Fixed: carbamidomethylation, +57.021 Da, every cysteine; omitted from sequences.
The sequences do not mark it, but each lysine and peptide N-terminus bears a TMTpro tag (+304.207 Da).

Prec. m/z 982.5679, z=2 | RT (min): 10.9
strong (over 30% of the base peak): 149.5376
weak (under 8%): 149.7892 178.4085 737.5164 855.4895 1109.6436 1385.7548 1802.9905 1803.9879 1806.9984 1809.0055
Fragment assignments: 855.49 -> y(4), 737.52 -> b(1) +K, 1109.64 -> b(4) +QED, 1385.75 -> b(6) +FE
Peptide matches:
1. KQEDFEQK	0.90
Modified residues: only the fixed ones
Monoisotopic mass: 1963.1196 Da
Error: +0.8 ppm
Explained intensity: 5%
Bond coverage: 3 of 7
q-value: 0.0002
From protein: Protein KRI1 homolog (KRI1, Q8N9T8)
Precursor neutral mass: 1963.121 Da

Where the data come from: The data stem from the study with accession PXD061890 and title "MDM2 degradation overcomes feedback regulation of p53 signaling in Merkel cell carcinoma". The analysed material came from Homo sapiens. Proteolysis was carried out with trypsin. Note that the data were acquired on Orbitrap Fusion Lumos with HCD fragmentation.